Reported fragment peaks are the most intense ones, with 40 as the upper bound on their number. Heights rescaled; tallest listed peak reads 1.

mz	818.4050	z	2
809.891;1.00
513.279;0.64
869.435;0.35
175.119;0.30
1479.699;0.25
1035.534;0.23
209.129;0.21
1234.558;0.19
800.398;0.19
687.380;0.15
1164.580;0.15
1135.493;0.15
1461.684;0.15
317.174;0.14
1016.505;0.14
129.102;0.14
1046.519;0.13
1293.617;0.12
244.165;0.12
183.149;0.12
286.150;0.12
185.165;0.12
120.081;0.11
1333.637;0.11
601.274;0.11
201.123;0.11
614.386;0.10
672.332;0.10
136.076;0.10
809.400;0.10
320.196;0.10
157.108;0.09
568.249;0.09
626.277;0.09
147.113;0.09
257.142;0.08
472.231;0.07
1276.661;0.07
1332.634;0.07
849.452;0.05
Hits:
1. RWEEWYNAVVQR (99%)
PTMs: none; Elemental formula: C75H106N22O20; Theoretical neutral mass: 1634.7954 Da; Precursor error: +0.0 ppm; Intensity explained: 50%; Precursor neutral mass: 1634.795 Da
Fragment annotation:
- p-NH3^2, 809.891
- y1, 175.119
- y11, 1479.699
- y8, 1035.534
- b9, 1234.558
- y9, 1164.580
- b8, 1135.493
- b11, 1461.684
- y10, 1293.617
- y2-NH3, 286.150
- b10, 1333.637
- b4, 601.274
- Imm-Y, 136.076
- p-H2O^2, 809.400
- y1-H2O, 157.108
- b8^2, 568.249
- b3, 472.231
- y7, 849.452

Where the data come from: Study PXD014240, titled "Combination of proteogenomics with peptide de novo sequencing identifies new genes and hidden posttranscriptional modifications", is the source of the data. Sample organism: Sordaria macrospora. Sample conditions: strain: R19027 (wild type); genotype: wild type; genome: PRJNA391581; material: mycelium; time: 7 days; medium: BMM liquid medium; method: trypsin digestion, pH 8. Enzymatic digestion was performed using trypsin.